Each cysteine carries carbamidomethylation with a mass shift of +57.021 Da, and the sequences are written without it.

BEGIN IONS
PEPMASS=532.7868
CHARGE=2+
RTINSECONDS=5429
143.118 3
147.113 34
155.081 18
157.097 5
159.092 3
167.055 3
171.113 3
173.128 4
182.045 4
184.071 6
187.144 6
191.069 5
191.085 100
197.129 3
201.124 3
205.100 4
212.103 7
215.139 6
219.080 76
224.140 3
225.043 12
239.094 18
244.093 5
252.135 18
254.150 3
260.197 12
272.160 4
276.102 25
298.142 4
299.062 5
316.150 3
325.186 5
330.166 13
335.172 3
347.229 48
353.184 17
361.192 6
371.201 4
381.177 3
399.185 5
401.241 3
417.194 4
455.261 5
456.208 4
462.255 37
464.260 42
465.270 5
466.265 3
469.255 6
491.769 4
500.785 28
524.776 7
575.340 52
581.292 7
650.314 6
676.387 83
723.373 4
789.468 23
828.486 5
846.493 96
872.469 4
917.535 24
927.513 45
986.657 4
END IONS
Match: M[Oxidation]AGLTLDSLK
Estimated probability: 0.99
Runners-up: -
Mass error: +0.7 ppm
Matched intensity: 72%
Cleavages seen: 9 of 9
Precursor neutral mass: 1063.559 Da
Identified fragments: 147.113 y1; 260.197 y2; 347.229 y3; 462.255 y4; 575.340 y5; 676.387 y6; 789.468 y7; 846.493 y8; 917.535 y9; 219.080 b2; 276.102 b3; 828.486 y8-H2O; 155.081 b2-CH4SO; 212.103 b3-CH4SO; 325.186 b4-CH4SO; 191.085 a2; 500.785 prec-CH4SO 2+; 143.118 internal-GL-CO; 171.113 internal-GL; 173.128 internal-SL-CO; 187.144 internal-LT-CO; 197.129 internal-LT-H2O; 201.124 internal-SL; 215.139 internal-LT; 254.150 internal-GLT-H2O; 272.160 internal-GLT; 298.142 internal-LDS-H2O; 316.150 internal-LDS; 330.166 internal-TLD

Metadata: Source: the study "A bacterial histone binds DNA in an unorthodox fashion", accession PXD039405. Sample details: organism: Bdellovibrio bacteriovorus; material: cells; extract: whole cell extract; method: Q Exactive, HCD, 120 min gradient. Digestion protease: trypsin. Fragmented using HCD.